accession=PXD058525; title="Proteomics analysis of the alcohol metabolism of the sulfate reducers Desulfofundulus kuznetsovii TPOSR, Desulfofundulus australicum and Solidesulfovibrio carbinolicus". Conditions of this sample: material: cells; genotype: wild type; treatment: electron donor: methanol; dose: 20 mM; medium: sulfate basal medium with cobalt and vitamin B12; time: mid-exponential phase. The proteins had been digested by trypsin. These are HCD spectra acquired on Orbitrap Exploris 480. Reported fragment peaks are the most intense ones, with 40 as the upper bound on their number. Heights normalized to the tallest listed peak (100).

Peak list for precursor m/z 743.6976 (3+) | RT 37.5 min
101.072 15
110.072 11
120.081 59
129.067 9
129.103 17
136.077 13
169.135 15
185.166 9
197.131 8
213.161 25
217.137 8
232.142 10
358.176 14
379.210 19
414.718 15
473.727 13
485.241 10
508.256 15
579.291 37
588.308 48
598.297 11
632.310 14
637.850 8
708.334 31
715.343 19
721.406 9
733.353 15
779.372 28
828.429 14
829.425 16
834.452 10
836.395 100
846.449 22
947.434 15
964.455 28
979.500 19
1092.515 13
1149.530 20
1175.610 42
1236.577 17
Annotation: imm Q (101.072), imm F (120.081), internal-GA (129.067), y2 (232.142), y3 (379.210), y9-H2O^2 (473.727), b5 (485.241), y4 (508.256), y5 (579.291), b6 (632.310), y6 (708.334), b7-H2O (715.343), b7 (733.353), y7 (779.372), b8-H2O (828.429), b8-NH3 (829.425), y8 (836.395), b8 (846.449), y9-NH3 (947.434), y9 (964.455), y11 (1092.515), y12 (1149.530), y13 (1236.577)
Ranked matches: {"PTATNFTLFSGGAQGAEAEFGR": 0.99}
Formula: C98H145N27O33 | Calculated monoisotopic mass: 2228.0498 Da | Precursor mass error: +9.5 ppm | Share of listed intensity explained: 65% | Cleavages seen: 15 of 21 | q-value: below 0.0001 | Neutral mass: 2228.071 Da | Residues whose order the peaks leave open: P1-N5, G12-A13, G21-R22